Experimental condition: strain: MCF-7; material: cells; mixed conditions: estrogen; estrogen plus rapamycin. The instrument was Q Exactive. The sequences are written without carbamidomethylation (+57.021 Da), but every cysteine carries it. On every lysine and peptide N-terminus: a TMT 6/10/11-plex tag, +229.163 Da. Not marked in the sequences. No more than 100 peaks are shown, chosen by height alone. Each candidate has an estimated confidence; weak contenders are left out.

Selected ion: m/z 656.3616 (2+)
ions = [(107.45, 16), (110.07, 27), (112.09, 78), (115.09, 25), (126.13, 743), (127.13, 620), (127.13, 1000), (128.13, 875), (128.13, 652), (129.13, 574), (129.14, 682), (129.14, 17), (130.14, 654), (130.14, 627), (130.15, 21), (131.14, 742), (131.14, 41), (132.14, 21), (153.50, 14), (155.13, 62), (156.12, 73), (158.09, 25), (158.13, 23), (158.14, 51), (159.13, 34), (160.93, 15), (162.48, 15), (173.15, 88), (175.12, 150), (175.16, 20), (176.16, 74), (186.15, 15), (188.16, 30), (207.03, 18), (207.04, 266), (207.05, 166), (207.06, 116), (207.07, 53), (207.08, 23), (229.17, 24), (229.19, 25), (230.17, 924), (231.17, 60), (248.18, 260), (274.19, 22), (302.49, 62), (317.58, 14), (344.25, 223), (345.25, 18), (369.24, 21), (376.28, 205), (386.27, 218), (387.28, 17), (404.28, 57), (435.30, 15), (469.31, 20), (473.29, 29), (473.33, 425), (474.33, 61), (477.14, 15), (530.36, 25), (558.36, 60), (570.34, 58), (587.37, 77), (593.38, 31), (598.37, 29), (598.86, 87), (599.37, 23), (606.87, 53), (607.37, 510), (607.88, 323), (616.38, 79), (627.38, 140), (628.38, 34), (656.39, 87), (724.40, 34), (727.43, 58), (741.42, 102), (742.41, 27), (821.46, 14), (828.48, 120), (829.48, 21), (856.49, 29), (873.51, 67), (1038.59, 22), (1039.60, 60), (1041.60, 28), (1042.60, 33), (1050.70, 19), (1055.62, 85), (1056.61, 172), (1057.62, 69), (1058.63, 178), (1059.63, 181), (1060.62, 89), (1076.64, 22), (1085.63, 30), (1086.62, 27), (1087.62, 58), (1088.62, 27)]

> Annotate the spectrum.
376.28: y1; 473.33: y2; 587.37: y3; 386.27: b1; 558.36: b3; 570.34: y3-NH3; 727.43: y5-H3PO4; 828.48: y6-H3PO4; 469.31: b2-H2O; 627.38: b4-H3PO4; 741.42: b5-H3PO4; 530.36: a3; 607.37: parent-H3PO4²⁺; 112.09: immonium R-NH3; 230.17: whole tag; 126.13: reporter ion; 127.13: reporter ion; 127.13: reporter ion; 128.13: reporter ion; 128.13: reporter ion; 129.13: reporter ion; 129.14: reporter ion; 129.14: reporter ion; 130.14: reporter ion; 130.14: reporter ion; 130.15: reporter ion; 131.14: reporter ion; 131.14: reporter ion; 132.14: reporter ion isotope; 231.17: whole tag isotope; 387.28: b1 isotope; 474.33: y2 isotope; 607.88: parent-H3PO4²⁺ isotope; 628.38: b4-H3PO4 isotope; 742.41: b5-H3PO4 isotope; 829.48: y6-H3PO4 isotope

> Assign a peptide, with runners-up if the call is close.
1. RTAS[Phospho]NPK (prob. 98%)

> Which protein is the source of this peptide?
Phosphatidylinositol 4-kinase beta (PI4KB, Q9UBF8), residues 291 to 297.

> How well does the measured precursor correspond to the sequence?
m/z (calc) = 656.3629; error = -2.1 ppm.

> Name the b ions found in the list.
b1 and b3.